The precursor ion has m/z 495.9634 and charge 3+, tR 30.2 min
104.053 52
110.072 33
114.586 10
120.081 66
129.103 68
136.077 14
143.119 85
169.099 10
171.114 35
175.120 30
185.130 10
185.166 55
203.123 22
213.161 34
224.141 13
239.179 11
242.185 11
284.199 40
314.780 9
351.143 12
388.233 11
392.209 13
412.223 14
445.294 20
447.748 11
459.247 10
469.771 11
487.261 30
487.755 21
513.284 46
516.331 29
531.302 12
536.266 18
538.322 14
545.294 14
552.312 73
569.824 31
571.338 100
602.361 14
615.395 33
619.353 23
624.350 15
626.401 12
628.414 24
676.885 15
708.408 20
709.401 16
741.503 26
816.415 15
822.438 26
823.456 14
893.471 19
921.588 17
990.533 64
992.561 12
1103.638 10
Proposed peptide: GLLVLPANHPLWR (99%)
Mods: none; Formula: C71H112N20O15; Calculated monoisotopic mass: 1484.8616 Da; Precursor error: +4.5 ppm; Protein's organism: Acididesulfobacillus acetoxydans
Interpreted peaks:
110.072: immonium H
143.119: a2
171.114: b2
175.120: y1
284.199: b3
487.261: y8-NH3++
552.312: y9++
571.338: y4
822.438: y6
893.471: y7
990.533: y8

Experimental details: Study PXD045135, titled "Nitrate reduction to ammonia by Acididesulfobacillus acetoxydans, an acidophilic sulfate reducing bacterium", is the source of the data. Species sampled: Acididesulfobacillus acetoxydans. The sample: strain: DSM 29876; material: cells; medium: anoxic basal medium with glycerol and yeast extract; time: mid-exponential phase; treatment: sulfate as electron acceptor (20 mM sulfate). Protein cleavage by trypsin. Fragment spectra were generated by HCD and measured on Orbitrap Exploris 480.